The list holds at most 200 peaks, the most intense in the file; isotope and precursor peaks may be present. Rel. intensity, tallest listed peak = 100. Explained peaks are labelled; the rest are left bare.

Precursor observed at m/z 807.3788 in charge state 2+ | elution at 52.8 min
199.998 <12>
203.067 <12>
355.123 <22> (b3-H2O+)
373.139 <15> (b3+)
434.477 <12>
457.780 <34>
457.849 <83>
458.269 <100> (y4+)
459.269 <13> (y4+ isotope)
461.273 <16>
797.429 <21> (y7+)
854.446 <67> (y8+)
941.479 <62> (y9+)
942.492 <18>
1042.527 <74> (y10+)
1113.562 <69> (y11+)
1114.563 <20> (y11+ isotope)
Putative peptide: EN(+0.98)QQATSGPNQPSVR
Estimated confidence: moderate, 70%
Close rivals: ENQ(+0.98)QATSGPNQPSVR (very low, 25%)
Same sequence; the site is what is uncertain.
Protein's organism: Homo sapiens

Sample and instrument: Taxon: Homo sapiens. Experimental condition: strain: U2OS; material: whole cell lysate; method: SILAC (light vs heavy arginine), Q Exactive Top10 DDA. Peptides were produced with trypsin as the protease. Fragmented using HCD.